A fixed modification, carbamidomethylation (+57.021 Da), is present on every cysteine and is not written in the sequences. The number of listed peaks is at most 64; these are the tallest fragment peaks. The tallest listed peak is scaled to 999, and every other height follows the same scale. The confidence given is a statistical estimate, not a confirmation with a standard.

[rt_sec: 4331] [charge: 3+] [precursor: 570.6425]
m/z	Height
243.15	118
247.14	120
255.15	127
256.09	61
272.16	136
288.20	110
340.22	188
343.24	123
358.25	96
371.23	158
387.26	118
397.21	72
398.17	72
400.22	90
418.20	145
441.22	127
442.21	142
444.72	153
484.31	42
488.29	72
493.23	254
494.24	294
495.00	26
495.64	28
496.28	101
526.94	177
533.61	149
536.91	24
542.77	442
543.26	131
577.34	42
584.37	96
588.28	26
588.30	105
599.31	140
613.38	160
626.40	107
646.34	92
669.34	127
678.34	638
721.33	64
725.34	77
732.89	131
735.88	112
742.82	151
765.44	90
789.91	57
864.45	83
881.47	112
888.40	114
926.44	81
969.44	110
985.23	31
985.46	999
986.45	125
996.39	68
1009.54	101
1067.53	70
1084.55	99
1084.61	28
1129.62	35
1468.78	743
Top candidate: IQISALVPYHFHER, 99%
Monoisotopic mass: 1708.9049 Da; Residues the ladder does not order: I1-Q2, S4-A5, H12-R14
Peak identities:
371.23	internal-SALV
400.22	internal-QISA
441.22	y(3)
444.72	y(6)(2+)
493.23	y(7)(2+)
496.28	b(5)-NH3
542.77	y(8)(2+)
588.28	y(4)
599.31	y(9)(2+)
626.40	b(6)
669.34	y(11)-H2O(2+)
678.34	y(11)(2+)
725.34	y(5)
789.91	y(13)-H2O(2+)
888.40	y(6)
985.46	y(7)
1468.78	y(12)

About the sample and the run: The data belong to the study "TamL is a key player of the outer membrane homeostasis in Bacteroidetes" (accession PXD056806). The sample was sourced from Flavobacterium johnsoniae. Sample conditions: medium: CYE medium. enzyme=trypsin. Acquisition was done on timsTOF Pro.